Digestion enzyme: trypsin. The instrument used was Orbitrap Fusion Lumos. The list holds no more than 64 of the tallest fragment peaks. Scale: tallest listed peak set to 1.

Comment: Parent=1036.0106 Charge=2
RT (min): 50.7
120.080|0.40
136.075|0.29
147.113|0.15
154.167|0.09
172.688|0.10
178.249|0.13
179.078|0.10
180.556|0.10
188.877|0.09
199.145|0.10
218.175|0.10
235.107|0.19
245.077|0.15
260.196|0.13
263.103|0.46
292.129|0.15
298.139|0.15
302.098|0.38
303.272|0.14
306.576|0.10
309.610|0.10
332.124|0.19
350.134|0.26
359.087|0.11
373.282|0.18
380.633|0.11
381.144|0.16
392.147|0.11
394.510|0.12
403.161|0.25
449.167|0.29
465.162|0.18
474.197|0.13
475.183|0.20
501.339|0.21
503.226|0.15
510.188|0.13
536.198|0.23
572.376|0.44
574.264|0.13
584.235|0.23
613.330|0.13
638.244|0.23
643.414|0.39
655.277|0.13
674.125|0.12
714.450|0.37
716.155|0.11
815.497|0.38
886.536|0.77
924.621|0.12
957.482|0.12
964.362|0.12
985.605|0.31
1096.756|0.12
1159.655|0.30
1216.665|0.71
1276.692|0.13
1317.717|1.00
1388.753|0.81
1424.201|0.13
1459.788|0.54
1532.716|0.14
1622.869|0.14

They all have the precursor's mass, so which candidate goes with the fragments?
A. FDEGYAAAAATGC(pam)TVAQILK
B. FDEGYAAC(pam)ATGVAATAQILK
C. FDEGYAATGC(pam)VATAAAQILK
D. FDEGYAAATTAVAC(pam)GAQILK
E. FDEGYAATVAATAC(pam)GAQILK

C (FDEGYAATGC(pam)VATAAAQILK).

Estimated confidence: good
Peak annotations:
1317.717  y13
1388.753  y14
886.536  y9
1216.665  y12
1459.788  y15
263.103  b2
572.376  y5
120.080  immonium F
643.414  y6
815.497  y8
302.098  internal DEG
714.450  y7
985.605  y10
1159.655  y11
136.075  immonium Y
449.167  b4
350.134  internal EGY
501.339  y4
235.107  a2
332.124  internal EGY-H2O
465.162  internal DEGY
373.282  y3
292.129  internal GYA
245.077  internal DE
147.113  y1
1622.869  y16
260.196  y2
392.147  b3